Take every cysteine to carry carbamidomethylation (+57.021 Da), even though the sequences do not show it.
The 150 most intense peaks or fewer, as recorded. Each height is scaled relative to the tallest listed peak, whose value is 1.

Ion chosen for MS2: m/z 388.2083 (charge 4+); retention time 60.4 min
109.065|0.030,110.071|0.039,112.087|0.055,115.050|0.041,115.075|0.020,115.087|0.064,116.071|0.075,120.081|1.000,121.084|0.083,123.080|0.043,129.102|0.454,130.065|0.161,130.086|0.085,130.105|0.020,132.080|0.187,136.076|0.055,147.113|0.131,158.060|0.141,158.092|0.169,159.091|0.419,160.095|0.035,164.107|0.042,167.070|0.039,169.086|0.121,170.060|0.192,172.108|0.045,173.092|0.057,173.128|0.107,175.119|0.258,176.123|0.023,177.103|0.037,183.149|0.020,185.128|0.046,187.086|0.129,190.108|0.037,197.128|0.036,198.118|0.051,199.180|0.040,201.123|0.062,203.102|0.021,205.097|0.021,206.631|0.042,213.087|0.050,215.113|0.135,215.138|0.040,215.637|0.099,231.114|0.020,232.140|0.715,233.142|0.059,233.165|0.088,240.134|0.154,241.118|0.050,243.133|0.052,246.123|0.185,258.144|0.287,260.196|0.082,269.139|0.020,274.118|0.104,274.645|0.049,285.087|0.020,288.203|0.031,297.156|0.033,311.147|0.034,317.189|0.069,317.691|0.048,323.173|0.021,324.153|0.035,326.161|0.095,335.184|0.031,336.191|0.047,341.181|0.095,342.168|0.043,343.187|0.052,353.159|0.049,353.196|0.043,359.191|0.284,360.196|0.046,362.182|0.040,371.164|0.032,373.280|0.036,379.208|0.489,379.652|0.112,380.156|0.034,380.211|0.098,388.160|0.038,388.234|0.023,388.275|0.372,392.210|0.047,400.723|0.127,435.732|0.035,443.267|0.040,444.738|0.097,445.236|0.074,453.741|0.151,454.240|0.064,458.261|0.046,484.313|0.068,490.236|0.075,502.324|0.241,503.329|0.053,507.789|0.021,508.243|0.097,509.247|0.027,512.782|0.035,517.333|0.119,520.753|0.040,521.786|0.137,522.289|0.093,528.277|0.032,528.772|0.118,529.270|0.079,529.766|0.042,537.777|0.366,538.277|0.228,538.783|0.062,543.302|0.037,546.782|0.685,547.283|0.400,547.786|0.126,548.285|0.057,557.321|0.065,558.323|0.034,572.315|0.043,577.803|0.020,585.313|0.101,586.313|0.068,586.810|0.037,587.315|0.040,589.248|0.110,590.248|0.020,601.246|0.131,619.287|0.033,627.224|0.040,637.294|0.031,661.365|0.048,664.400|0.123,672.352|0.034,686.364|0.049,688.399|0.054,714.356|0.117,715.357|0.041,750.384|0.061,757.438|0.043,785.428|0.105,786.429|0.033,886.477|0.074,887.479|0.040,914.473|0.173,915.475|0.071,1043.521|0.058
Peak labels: 120.08 = immonium F, 232.14 = y2, 546.78 = y8(2+), 379.21 = y3, 159.09 = immonium W, 547.28 = y8(2+) iso1, 537.78 = y8-H2O(2+), 258.14 = b2, 359.19 = b3, 175.12 = y1, 538.28 = y8-H2O(2+) iso1, 158.09 = y1-NH3, 240.13 = b2-H2O, 453.74 = y7(2+), 521.79 = b8(2+), 215.11 = y2-NH3, 400.72 = b6(2+), 547.79 = y8(2+) iso2, 173.13 = int(TV-CO), 585.31 = int(WRLE), 380.21 = y3 iso1, 444.74 = y7-H2O(2+), 341.18 = b3-H2O, 522.29 = b8(2+) iso1, 121.08 = immonium F iso1, 490.24 = y4-H2O, 445.24 = y7-H2O(2+) iso1, 586.31 = int(WRLE) iso1, 454.24 = y7(2+) iso1, 201.12 = int(TV), 538.78 = y8-H2O(2+) iso2, 233.14 = y2 iso1, 548.29 = y8(2+) iso3, 112.09 = immonium R-NH3, 343.19 = int(WR), 243.13 = int(LE), 241.12 = b2-NH3, 392.21 = b6-NH3(2+), 360.20 = b3 iso1, 458.26 = b4, 342.17 = b3-NH3, 215.14 = int(LE-CO), 587.32 = int(WRLE) iso2, 362.18 = y3-NH3, 177.10 = int(FG-CO), 190.11 = y3(2+), 543.30 = int(TVWR), 512.78 = b8-H2O(2+), 160.10 = immonium W iso1, 619.29 = y5-H2O, 528.28 = int(RLEE), 637.29 = y5, 176.12 = y1 iso1, 205.10 = int(FG)
Proposed sequence: KETVWRLEEFGR, probability 99%
Mass error: -0.5 ppm | Share of listed intensity explained: 54% | Bond coverage: 10 of 11 | From protein: HLA class II histocompatibility antigen, DR alpha chain (HLA-DRA, P01903) | Species: Homo sapiens

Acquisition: Organism: Homo sapiens. Sample details: material: lung tissue; clinical group: lung adenocarcinoma tumor; method: nanoLC-MS/MS, Q Exactive Plus, data-dependent, label-free. Protease used: trypsin. Fragmented by HCD.